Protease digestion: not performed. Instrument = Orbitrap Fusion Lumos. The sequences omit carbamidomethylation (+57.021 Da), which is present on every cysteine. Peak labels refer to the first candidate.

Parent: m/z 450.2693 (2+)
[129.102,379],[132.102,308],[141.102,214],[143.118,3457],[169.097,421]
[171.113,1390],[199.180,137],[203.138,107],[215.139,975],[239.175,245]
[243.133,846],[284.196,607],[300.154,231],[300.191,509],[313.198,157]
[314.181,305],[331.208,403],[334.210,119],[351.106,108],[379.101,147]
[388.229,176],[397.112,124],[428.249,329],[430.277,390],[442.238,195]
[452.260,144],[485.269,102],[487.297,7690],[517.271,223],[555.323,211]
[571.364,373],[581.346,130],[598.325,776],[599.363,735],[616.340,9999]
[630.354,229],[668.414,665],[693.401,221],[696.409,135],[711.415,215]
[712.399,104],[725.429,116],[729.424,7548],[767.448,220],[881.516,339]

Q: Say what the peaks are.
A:
| m/z | ion |
|---|---|
| 143.118 | a2 |
| 171.113 | b2 |
| 215.139 | int(LE-CO) |
| 243.133 | int(LE) |
| 284.196 | b3 |
| 300.154 | int(LEG) |
| 313.198 | y3-H2O |
| 314.181 | y3-NH3 |
| 331.208 | y3 |
| 430.277 | y4 |
| 442.238 | int(EGVR) |
| 487.297 | y5 |
| 598.325 | y6-H2O |
| 616.340 | y6 |
| 711.415 | y7-H2O |
| 712.399 | y7-NH3 |
| 725.429 | b7 |
| 729.424 | y7 |

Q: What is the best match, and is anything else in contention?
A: GLLEGVRGV
Match probability: 98%

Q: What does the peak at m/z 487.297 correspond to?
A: The signal at m/z 487.297 corresponds to y5, namely the last 5 residues (GVRGV), charge 1+.

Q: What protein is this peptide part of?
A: E3 ubiquitin-protein ligase TRIM58 (TRIM58, Q8NG06, Homo sapiens), residues 246 to 254.

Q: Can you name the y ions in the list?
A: y3, y4, y5, y6 and y7.